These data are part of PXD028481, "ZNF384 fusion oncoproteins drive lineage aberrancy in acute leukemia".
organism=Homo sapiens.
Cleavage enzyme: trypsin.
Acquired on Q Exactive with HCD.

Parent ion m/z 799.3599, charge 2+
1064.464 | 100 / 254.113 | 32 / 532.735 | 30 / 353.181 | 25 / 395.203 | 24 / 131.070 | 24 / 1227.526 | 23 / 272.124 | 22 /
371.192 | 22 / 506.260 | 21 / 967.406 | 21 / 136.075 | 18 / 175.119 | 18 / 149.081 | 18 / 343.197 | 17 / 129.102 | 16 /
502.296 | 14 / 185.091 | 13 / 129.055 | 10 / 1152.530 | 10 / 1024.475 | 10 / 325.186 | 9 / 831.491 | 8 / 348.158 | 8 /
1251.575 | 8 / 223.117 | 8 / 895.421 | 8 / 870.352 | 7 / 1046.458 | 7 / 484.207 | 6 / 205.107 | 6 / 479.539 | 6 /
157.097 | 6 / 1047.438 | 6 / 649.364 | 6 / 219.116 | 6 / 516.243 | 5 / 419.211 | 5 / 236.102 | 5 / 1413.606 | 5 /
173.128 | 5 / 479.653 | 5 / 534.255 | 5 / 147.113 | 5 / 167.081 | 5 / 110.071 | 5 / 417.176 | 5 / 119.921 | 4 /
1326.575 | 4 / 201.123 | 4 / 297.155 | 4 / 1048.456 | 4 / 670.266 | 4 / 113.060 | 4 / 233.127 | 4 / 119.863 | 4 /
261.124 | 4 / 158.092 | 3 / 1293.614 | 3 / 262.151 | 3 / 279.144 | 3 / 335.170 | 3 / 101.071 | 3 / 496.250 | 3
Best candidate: PSSVYPPSSGEDYGR
Conf.: near certain, 99%
Modifications: none
Formula: C69H100N18O26
Calculated monoisotopic mass: 1596.7056 Da
Explained intensity: 62%
Organism: Homo sapiens
Peak labels: [(136.075, "Y immonium"), (157.097, "a2"), (158.092, "y1-NH3"), (167.081, "b2-H2O"), (175.119, "y1"), (185.091, "b2"), (233.127, "int. YP-CO"), (254.113, "b3-H2O"), (261.124, "int. YP"), (272.124, "b3"), (343.197, "a4"), (353.181, "b4-H2O"), (371.192, "b4"), (395.203, "y3"), (484.207, "y9++"), (506.260, "a5"), (516.243, "b5-H2O"), (532.735, "y10++"), (534.255, "b5"), (870.352, "y8"), (967.406, "y9"), (1046.458, "y10-H2O"), (1047.438, "y10-NH3"), (1064.464, "y10"), (1227.526, "y11")]